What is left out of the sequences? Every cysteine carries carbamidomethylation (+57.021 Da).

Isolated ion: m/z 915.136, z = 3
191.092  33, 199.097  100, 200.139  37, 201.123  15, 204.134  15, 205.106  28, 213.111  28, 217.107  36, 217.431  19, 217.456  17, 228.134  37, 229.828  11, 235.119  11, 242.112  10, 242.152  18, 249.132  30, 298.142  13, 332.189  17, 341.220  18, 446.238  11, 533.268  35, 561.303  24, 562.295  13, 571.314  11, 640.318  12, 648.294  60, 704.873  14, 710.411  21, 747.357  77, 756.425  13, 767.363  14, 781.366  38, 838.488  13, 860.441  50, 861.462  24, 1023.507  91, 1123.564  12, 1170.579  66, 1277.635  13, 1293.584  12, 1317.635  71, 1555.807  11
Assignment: NILQQLQETASSIFFYLVDSNQGK 0.99
Mods: none
Share of listed intensity explained: 55%
Cleavages seen: 14 of 23
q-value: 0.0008
Protein: ER membrane protein complex subunit 1 (emc1, A0A8M9PDY1)
Protein positions: 628-651
Protein's organism: Danio rerio
Stretches of unproven order: N1-I2, Q4-L6, E8-I13, G23-K24
Peak annotations: 1023.507 -> y9 | 747.357 -> y7 | 1317.635 -> y11 | 1170.579 -> y10 | 648.294 -> y6 | 860.441 -> y8 | 228.134 -> b2 | 200.139 -> a2 | 533.268 -> y5 | 710.411 -> b6 | 341.220 -> b3 | 242.152 -> int(LQ) | 332.189 -> y3 | 201.123 -> int(SI) | 204.134 -> y2 | 838.488 -> b7 | 1555.807 -> b14-H2O | 446.238 -> y4

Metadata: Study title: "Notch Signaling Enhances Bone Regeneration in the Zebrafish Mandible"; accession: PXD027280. The sample is from Danio rerio. Sample details: material: regenerating mandible tissue. enzyme=trypsin. Instrument of acquisition: Q Exactive HF. Note that fragments of known charge are reported as if singly charged.